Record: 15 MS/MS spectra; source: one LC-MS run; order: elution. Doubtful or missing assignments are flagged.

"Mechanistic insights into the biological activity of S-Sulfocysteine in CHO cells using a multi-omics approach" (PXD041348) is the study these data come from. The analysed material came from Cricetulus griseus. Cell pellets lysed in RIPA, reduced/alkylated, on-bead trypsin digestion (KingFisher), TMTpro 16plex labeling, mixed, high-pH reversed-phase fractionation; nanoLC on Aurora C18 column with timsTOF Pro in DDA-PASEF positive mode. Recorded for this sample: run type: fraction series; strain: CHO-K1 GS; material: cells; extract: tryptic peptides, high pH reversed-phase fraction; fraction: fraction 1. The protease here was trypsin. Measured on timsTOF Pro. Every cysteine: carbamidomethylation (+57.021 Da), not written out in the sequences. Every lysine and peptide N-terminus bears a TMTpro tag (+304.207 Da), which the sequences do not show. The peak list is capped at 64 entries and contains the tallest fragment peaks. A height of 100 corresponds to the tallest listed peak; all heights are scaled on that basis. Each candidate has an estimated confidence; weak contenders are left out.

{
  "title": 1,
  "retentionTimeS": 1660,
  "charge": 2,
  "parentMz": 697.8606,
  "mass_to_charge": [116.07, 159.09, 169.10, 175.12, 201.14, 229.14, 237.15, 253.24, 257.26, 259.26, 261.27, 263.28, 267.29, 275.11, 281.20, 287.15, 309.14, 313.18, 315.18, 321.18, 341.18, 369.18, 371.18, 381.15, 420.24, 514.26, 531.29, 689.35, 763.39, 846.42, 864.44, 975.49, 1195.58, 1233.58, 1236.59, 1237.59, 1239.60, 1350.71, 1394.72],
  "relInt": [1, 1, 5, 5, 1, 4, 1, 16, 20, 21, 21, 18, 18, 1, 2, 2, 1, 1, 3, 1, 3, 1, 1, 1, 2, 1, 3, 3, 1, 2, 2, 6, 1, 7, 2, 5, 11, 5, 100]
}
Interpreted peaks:
y5	531.29
y10	975.49
b1 +D	420.24
b5	763.39
b6 +T	864.44
y5-NH3	514.26
b6-H2O	846.42
parent-NH3++	689.35
parent	1394.72
Possible peptides: {"DGGQTTPASTR": 0.90}
Mass error: -4.0 ppm
Matched intensity: 40%
Cleavages seen: 3 of 10
Stretches of unproven order: G2-T5, P7-R11

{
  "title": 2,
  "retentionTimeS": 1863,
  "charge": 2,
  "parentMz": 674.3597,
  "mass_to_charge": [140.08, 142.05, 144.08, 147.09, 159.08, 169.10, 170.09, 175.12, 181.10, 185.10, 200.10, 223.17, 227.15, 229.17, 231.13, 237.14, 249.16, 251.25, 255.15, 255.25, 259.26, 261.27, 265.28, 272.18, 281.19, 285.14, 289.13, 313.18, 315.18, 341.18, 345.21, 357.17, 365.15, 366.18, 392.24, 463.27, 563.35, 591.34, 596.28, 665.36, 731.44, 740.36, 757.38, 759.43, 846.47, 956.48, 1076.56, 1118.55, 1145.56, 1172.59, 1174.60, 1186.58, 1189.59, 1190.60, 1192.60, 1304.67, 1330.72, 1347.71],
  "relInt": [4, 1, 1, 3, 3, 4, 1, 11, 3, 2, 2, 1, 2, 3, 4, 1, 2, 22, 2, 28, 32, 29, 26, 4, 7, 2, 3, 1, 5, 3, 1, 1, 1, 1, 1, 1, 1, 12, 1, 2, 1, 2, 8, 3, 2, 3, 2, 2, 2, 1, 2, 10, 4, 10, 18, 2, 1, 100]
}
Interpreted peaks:
y1 +R	175.12
y2 +P	272.18
y7	757.38
y9 +AQ	956.48
b1 +S	392.24
b3 +AQ	591.34
b5 +PA	759.43
b6 +S	846.47
b8 +TE	1076.56
y2-NH3	255.15
y7-NH3	740.36
a3	563.35
a5	731.44
parent-H2O++	665.36
parent	1347.71
Possible peptides: {"SAQPASTEPR": 0.90}
Mass error: -4.9 ppm
Matched intensity: 38%
Cleavages seen: 6 of 9
Stretches of unproven order: A2-Q3, P4-A5, T7-E8

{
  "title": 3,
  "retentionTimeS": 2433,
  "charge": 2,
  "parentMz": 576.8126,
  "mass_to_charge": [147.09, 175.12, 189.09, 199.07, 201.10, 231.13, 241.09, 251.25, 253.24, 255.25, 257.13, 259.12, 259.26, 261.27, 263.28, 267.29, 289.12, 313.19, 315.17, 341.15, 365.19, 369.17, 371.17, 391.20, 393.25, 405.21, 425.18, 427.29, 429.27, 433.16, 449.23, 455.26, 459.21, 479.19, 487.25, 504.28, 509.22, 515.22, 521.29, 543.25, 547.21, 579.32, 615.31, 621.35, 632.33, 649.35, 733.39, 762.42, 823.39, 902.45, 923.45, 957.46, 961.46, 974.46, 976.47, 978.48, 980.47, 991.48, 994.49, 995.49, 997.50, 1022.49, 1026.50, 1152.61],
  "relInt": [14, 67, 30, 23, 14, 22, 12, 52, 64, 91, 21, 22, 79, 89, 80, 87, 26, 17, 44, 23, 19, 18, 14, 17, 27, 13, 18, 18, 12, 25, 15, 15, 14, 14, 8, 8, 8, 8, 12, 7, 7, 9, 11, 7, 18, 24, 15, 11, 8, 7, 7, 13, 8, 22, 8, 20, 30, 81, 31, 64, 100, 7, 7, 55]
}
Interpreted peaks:
y1 +R	175.12
y3 +TD	391.20
y4 +L	504.28
y5 +Q	632.33
b2 +SE	521.29
b3 +Q	649.35
b4 +L	762.42
y4-NH3	487.25
y5-NH3	615.31
a3	621.35
parent	1152.61
Possible peptides: {"SEQLTDR": 0.85}
Mass error: -0.1 ppm
Matched intensity: 14%
Cleavages seen: 4 of 6
Taxon: Cricetulus griseus
Stretches of unproven order: S1-E2, T5-D6

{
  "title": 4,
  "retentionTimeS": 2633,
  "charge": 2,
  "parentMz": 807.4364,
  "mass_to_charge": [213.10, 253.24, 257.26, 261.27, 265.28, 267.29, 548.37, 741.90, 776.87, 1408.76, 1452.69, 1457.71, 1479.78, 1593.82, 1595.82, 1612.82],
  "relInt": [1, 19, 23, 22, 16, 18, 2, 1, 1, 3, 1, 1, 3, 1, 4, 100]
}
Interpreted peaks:
y2 +PK	548.37
Possible peptides: {"GEGAGSSSEPK": 0.60}

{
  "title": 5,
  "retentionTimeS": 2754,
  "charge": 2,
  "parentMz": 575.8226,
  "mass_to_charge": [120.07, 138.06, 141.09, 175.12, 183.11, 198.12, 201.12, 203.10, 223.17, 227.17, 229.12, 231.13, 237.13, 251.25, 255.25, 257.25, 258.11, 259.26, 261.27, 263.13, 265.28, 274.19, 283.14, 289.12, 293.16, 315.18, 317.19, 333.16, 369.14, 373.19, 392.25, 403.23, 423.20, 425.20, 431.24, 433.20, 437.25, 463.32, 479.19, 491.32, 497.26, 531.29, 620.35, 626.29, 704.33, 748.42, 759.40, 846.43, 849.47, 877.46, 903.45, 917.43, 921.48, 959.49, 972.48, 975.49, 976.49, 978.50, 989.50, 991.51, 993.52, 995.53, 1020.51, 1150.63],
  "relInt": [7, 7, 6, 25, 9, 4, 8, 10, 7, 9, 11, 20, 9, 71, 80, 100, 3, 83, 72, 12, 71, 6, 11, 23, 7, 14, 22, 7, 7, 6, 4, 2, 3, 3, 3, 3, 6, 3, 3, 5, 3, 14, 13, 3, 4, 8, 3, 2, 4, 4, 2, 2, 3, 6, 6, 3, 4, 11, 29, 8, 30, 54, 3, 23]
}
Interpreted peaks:
y1 +R	175.12
y2 +V	274.19
y3 +E	403.23
y4 +Q	531.29
y6 +VE	759.40
b1 +S	392.25
b2 +V	491.32
b3 +E	620.35
b4 +Q	748.42
b5 +E	877.46
b6-NH3	959.49
a2	463.32
parent	1150.63
Possible peptides: {"SVEQEVR": 0.90}
Mass error: -0.7 ppm
Matched intensity: 12%
Cleavages seen: 6 of 6
Taxon: Cricetulus griseus
Stretches of unproven order: none

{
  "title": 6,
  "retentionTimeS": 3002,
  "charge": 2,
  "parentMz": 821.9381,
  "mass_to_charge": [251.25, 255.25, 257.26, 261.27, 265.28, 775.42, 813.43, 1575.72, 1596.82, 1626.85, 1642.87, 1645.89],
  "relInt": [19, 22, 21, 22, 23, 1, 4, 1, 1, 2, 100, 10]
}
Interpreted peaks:
b5	775.42
parent-NH3++	813.43
parent	1642.87
Possible peptides: {"QGGVEEQCK": 0.60}

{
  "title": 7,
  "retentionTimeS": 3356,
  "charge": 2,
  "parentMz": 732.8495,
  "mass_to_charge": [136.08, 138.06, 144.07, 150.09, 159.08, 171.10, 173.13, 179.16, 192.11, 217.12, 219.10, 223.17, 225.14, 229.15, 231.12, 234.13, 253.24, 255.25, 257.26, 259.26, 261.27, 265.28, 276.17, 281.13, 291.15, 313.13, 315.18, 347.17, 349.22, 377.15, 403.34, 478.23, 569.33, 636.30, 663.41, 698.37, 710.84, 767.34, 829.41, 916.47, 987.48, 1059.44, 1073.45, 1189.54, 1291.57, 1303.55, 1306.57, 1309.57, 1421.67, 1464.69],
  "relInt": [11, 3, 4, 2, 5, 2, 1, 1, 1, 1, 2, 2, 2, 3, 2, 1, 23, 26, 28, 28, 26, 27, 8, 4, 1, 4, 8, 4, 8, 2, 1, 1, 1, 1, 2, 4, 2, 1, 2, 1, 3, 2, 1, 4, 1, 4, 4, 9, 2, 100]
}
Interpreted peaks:
y2 +TR	276.17
y4 +SD	478.23
y6 +SA	636.30
y7 +M	767.34
y9 +YE	1059.44
b2 +TY	569.33
b3 +E	698.37
b4 +M	829.41
b6 +SA	987.48
b8 +SD	1189.54
Imm-Y	136.08
Possible peptides: {"TYEMSASDTR": 0.90}
Mass error: -2.9 ppm
Matched intensity: 10%
Cleavages seen: 6 of 9
Taxon: Cricetulus griseus
Stretches of unproven order: S5-A6, S7-D8, T9-R10

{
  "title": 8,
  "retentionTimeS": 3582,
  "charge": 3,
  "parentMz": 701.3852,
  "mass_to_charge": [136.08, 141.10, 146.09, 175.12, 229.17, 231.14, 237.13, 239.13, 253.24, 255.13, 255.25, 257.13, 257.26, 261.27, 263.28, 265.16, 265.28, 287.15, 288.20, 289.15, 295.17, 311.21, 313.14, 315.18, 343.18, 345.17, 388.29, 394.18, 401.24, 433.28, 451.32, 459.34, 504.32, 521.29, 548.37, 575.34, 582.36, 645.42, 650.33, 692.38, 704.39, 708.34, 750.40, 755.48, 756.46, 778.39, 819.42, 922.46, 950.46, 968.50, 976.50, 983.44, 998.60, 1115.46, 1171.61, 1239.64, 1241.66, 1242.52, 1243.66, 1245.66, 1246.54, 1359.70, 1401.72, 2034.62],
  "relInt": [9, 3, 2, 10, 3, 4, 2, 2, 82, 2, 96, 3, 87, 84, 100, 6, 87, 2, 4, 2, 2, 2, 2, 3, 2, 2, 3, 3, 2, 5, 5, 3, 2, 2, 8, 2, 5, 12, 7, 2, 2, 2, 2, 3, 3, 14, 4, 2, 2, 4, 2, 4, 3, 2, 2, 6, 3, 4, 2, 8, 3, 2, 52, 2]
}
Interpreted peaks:
y1 +K	451.32
y2 +P	548.37
y3 +P	645.42
y6 +PQQ	998.60
b2 +SE	521.29
b3 +E	650.33
b4 +Q	778.39
b6 +PT	976.50
y4-NH3	756.46
a4	750.40
Possible peptides: {"SEEQPTQPQQPPK": 0.90}
Mass error: +1.8 ppm
Matched intensity: 7%
Cleavages seen: 8 of 12
Taxon: Cricetulus griseus
Stretches of unproven order: S1-E2, P5-T6, P8-Q10
Apparently also in the isolation window: QAAEDMK (2+), giving b3 575.34, y2 582.36, b4 704.39, b5 819.42, b6 950.46

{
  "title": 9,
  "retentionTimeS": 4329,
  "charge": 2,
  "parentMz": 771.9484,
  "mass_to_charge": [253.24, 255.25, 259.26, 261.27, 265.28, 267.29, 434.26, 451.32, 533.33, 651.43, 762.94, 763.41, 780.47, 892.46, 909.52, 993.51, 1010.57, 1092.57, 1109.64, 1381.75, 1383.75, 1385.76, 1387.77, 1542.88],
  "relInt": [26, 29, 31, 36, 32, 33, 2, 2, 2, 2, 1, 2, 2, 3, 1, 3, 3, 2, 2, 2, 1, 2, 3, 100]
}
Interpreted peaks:
y1 +K	451.32
y3 +TV	651.43
y4 +E	780.47
y5 +E	909.52
y6 +T	1010.57
y7 +V	1109.64
b1 +E	434.26
b2 +V	533.33
b4 +TE	763.41
b5 +E	892.46
b6 +T	993.51
b7 +V	1092.57
parent-H2O++	762.94
parent	1542.88
Possible peptides: {"EVTEETVK": 0.90}
Mass error: +1.6 ppm
Matched intensity: 39%
Cleavages seen: 7 of 7
Taxon: Cricetulus griseus
Stretches of unproven order: none

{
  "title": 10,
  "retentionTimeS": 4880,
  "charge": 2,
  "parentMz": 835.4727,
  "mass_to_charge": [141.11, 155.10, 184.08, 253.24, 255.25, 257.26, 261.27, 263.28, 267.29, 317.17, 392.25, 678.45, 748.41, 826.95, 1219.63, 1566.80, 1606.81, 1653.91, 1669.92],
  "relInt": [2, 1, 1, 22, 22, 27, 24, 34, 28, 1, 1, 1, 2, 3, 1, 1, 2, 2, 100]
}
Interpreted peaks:
y3 +NLK	678.45
b1 +S	392.25
b4 +QLD	748.41
b8	1219.63
parent-NH3++	826.95
parent	1669.92
Possible peptides: {"SQLDDENLK": 0.90}
Mass error: +7.7 ppm
Matched intensity: 39%
Cleavages seen: 4 of 8
Stretches of unproven order: Q2-D4, D5-E6, N7-L8

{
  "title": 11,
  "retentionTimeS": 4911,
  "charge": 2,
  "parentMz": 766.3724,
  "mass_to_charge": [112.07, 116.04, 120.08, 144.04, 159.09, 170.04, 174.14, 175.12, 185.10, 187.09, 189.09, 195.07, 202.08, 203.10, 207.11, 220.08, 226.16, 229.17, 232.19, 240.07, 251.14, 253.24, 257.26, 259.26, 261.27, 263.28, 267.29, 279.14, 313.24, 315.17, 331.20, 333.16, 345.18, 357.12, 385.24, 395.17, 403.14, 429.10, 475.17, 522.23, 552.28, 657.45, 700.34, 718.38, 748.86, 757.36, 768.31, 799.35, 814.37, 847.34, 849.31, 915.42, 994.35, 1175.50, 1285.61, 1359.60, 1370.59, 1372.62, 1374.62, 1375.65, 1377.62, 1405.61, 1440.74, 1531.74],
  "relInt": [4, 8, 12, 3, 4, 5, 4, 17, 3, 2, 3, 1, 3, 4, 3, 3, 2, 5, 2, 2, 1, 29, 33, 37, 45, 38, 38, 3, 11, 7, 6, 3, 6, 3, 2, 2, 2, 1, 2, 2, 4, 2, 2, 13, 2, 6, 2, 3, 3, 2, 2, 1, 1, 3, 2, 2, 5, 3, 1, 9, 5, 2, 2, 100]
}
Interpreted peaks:
y1 +R	175.12
y6	718.38
b2 +CS	552.28
b4 +FD	814.37
b5 +T	915.42
parent-H2O++	757.36
parent	1531.74
Imm-F	120.08
Possible peptides: {"CSFDTEEALR": 0.90}
Mass error: -0.4 ppm
Matched intensity: 29%
Cleavages seen: 4 of 9
Stretches of unproven order: C1-S2, F3-D4, E6-L9

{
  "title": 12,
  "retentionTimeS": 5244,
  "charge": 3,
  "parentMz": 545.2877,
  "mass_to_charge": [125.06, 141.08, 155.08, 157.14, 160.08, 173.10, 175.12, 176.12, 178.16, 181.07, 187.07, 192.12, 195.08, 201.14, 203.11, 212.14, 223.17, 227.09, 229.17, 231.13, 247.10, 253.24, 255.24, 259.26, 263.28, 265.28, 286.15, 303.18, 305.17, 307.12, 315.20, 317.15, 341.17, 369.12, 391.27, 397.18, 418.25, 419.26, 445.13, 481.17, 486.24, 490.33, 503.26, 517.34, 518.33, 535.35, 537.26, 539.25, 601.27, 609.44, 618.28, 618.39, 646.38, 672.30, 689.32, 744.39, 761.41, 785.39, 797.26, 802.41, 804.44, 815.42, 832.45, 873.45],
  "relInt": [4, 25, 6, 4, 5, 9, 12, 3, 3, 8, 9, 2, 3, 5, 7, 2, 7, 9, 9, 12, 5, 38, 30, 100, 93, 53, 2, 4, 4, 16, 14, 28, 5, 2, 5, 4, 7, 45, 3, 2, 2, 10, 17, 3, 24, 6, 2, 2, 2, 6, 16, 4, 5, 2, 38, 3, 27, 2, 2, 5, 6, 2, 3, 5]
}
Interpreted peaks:
y2 +QR	303.18
y4 +AE	503.26
y5 +D	618.28
y6 +A	689.32
y7 +I	802.41
y8 +A	873.45
b1 +N	419.26
b2 +V	518.33
b3 +Q	646.38
b4 +D	761.41
b5 +A	832.45
y2-NH3	286.15
y6-NH3	672.30
y7-NH3	785.39
b4-NH3	744.39
b5-NH3	815.42
a1	391.27
a2	490.33
a3	618.39
Possible peptides: {"NVQDAIADAEQR": 0.99}
Mass error: +1.3 ppm
Matched intensity: 27%
Cleavages seen: 9 of 11
Taxon: Homo sapiens
Stretches of unproven order: A9-E10, Q11-R12

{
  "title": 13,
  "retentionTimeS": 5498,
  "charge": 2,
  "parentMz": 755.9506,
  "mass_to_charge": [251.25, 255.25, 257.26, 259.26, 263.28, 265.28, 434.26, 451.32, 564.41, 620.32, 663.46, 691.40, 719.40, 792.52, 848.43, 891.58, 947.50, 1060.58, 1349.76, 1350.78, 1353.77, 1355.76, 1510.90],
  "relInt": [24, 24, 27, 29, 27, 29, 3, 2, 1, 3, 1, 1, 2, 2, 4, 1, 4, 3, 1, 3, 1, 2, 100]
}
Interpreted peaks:
y1 +K	451.32
y2 +L	564.41
y3 +V	663.46
y4 +E	792.52
y5 +V	891.58
b1 +E	434.26
b3 +GE	620.32
b4 +V	719.40
b5 +E	848.43
b6 +V	947.50
b7 +L	1060.58
a4	691.40
parent	1510.90
Possible peptides: {"EGEVEVLK": 0.90}
Mass error: -2.2 ppm
Matched intensity: 43%
Cleavages seen: 6 of 7
Taxon: Cricetulus griseus
Stretches of unproven order: G2-E3

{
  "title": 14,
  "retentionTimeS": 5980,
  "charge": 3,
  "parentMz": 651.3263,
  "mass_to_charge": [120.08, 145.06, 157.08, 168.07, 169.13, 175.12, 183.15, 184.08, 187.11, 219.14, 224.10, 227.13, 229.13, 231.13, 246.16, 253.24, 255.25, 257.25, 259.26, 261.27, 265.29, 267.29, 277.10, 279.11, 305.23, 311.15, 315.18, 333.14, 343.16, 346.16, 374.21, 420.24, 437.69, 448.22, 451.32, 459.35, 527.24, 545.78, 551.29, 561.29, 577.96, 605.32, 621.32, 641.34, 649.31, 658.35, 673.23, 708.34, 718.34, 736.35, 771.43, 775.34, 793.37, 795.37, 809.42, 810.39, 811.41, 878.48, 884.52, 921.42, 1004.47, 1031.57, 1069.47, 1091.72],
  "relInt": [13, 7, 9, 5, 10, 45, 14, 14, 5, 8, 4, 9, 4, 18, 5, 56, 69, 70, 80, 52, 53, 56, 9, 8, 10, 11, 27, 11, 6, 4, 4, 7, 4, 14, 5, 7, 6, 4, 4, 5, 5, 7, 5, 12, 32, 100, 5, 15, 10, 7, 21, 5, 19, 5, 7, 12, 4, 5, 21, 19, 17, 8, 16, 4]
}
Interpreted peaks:
y1 +R	175.12
y2 +A	246.16
y4 +SD	448.22
y5 +L	561.29
y6 +P	658.35
y7 +L	771.43
y8 +L	884.52
y9 +M[Oxidation]	1031.57
b1 +D	420.24
b3 +DN	649.31
b4 +S	736.35
b5 +G	793.37
b6 +Q	921.42
y2-NH3	229.13
y6-NH3	641.34
b4-H2O	718.34
b5-H2O	775.34
a3	621.32
Possible peptides: {"DDNSGQM[Oxidation]LLPLSDAR": 0.99}
Mass error: -3.6 ppm
Matched intensity: 30%
Cleavages seen: 12 of 14
Stretches of unproven order: D2-N3, S12-D13

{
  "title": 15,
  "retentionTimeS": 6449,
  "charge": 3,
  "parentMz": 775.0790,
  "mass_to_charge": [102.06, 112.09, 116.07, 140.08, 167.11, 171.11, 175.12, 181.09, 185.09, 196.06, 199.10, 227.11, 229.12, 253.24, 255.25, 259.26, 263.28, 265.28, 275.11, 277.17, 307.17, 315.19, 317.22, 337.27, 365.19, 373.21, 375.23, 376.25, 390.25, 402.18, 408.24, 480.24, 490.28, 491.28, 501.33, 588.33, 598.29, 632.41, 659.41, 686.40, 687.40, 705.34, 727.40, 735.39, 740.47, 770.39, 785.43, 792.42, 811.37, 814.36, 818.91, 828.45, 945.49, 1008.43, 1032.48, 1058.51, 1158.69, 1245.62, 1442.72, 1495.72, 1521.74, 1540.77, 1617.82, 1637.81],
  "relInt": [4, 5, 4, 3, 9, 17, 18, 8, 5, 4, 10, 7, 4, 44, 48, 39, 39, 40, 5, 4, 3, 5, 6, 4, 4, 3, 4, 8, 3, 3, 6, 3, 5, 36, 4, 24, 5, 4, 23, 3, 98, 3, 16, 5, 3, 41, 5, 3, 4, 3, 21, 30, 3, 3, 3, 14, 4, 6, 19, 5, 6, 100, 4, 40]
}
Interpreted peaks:
y1 +R	175.12
y6	727.40
y7 +T	828.45
y9 +DD	1058.51
y13	1442.72
y14++ +P	770.39
y15++ +P	818.91
b1 +A	376.25
b2 +D	491.28
b3 +P	588.33
b4 +V	687.40
y14-H2O	1521.74
Possible peptides: {"ADPVPPPTSVDDTPEVLNR": 0.99}
Mass error: +5.3 ppm
Matched intensity: 36%
Cleavages seen: 10 of 18
Taxon: Cricetulus griseus
Stretches of unproven order: P7-V10, P14-N18